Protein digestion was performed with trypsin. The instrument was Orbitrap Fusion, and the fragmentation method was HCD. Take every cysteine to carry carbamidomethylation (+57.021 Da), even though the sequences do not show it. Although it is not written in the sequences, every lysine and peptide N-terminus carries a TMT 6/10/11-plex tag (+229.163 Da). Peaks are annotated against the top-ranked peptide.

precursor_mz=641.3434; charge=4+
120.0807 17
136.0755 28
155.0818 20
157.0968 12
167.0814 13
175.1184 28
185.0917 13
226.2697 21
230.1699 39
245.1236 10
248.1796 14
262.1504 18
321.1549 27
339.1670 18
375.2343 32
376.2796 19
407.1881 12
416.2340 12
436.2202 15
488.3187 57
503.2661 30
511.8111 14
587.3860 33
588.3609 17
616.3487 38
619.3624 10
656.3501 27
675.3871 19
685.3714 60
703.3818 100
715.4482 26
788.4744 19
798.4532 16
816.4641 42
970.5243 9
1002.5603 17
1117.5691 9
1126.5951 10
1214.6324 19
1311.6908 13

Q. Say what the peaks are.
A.
| m/z | ion |
|---|---|
| 175.12 | y1 |
| 262.15 | y2 |
| 375.23 | y3 |
| 488.32 | y4 |
| 587.39 | y5 |
| 715.45 | y6 |
| 1002.56 | y9 |
| 1214.63 | y11 |
| 1311.69 | y12 |
| 656.35 | y12^2+ |
| 416.23 | b2 |
| 503.27 | b3 |
| 616.35 | b4 |
| 703.38 | b5 |
| 816.46 | b6 |
| 245.12 | y2-17 |
| 685.37 | b5-18 |
| 798.45 | b6-18 |
| 675.39 | a5 |
| 788.47 | a6 |
| 155.08 | PG internal |
| 157.10 | PS-28 internal |
| 167.08 | PS-18 internal |
| 185.09 | PS internal |
| 339.17 | PGPS internal |
| 436.22 | PGPSP internal |
| 230.17 | cleaved tag |

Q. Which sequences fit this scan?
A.
#1 GESLSLPGPSPPPDGTEQVIISR, very high, 99%